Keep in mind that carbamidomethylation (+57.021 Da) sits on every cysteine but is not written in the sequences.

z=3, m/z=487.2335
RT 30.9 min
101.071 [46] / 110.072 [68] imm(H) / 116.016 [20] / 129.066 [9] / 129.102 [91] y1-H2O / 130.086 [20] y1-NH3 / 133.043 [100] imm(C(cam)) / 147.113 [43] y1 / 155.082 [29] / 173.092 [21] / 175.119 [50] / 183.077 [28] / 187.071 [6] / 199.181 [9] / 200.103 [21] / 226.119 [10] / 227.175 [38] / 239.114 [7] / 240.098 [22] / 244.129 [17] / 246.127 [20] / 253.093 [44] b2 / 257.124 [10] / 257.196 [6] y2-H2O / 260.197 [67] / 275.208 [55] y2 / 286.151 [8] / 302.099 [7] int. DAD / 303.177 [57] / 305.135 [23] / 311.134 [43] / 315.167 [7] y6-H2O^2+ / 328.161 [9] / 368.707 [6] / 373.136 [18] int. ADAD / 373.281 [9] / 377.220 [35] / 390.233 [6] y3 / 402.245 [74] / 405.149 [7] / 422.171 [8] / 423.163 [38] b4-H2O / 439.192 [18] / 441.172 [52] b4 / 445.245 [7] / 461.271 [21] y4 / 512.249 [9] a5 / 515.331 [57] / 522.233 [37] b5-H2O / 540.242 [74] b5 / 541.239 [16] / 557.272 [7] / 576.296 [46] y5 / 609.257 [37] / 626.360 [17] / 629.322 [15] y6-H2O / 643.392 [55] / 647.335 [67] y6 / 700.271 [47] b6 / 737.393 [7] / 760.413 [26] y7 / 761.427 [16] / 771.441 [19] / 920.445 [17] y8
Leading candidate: HDSTVCLADADKK
Estimated confidence: 0.99
Explained intensity: 49%; Bonds covered: 10 of 12; Measured neutral mass: 1458.679 Da

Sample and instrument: The sample originates from Homo sapiens. Conditions of this sample: material: peripheral blood mononuclear cell nuclear extract; treatment: none (nuclear proteome); extract: nuclear extract, FASP digest; method: label-free, SAX fractionation; fraction: SAX pH 11. The spectra were recorded with HCD fragmentation.